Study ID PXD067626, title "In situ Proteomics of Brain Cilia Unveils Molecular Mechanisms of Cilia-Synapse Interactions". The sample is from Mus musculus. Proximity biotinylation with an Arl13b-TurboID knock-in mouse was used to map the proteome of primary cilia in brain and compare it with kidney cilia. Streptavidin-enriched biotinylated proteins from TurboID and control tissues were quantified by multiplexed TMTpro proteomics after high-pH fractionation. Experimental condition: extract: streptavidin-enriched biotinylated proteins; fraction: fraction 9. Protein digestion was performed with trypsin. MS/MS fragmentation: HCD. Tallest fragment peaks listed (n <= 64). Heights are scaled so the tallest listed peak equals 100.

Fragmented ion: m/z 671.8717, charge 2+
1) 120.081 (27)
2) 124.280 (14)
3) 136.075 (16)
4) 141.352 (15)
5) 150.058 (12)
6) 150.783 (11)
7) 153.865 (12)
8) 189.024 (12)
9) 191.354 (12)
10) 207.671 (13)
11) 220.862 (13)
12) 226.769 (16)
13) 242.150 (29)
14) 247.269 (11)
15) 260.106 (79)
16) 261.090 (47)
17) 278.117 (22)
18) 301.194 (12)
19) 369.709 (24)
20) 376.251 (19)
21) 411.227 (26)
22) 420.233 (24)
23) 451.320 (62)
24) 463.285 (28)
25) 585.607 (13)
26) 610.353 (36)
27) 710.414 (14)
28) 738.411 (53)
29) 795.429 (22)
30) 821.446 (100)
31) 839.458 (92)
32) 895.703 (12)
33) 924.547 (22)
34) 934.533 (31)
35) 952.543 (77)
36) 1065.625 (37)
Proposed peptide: [+304.2071]-ASFQTLIQM
Reliability: high, 99%
Chemical formula: C54[13C]7H100N12[15N]2O17S | Error: +0.1 ppm | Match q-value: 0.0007 | Protein's organism: Mus musculus | Measured neutral mass: 1341.729 Da
Interpreted peaks: 150.058 y1 +M; 278.117 y2 +Q; 376.251 b1 +[+304.2071]-A; 463.285 b2 +S; 610.353 b3 +F; 738.411 b4 +Q; 839.458 b5 +T; 952.543 b6 +L; 1065.625 b7 +I; 260.106 y2-H2O; 261.090 y2-NH3; 821.446 b5-H2O; 934.533 b6-H2O; 710.414 a4; 924.547 a6; 242.150 internal-IQ; 120.081 Imm-F